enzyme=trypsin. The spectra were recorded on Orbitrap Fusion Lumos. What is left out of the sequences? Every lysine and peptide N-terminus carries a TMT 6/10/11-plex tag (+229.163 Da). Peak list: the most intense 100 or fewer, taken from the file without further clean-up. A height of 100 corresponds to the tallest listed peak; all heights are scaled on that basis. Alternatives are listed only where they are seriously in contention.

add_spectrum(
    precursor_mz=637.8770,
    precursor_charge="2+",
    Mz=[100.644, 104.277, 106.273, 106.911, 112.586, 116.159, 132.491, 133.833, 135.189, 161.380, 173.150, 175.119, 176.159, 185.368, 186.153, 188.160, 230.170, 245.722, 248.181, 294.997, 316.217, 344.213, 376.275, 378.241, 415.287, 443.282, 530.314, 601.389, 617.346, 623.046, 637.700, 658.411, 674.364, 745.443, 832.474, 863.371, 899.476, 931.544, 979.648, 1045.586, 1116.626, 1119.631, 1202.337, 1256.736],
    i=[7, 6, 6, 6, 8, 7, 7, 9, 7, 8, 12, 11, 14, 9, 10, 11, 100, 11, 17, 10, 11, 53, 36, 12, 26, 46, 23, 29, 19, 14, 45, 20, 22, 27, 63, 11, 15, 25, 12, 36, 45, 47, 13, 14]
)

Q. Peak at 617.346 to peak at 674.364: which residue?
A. The gap comes to 57.018. The residue that fits is glycine (G), residue mass 57.021.

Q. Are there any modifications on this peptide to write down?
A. The answer is no.

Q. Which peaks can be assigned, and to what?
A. 376.28 -> y1, 601.39 -> y3, 658.41 -> y4, 745.44 -> y5, 832.47 -> y6, 931.54 -> y7, 344.21 -> b1, 443.28 -> b2, 530.31 -> b3, 617.35 -> b4, 674.36 -> b5, 899.48 -> b7, 316.22 -> a1, 415.29 -> a2, 230.17 -> whole tag

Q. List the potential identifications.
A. NVSSGPQK
Match probability: 0.99
Close rivals: n/a

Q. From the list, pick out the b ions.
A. b1, b2, b3, b4, b5 and b7.

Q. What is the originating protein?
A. Shroom family member 3 (SHROOM3, A0A8C0TT59), residues 1708 to 1715 (shared; other genes: 1).

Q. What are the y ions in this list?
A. y1, y3, y4, y5, y6 and y7.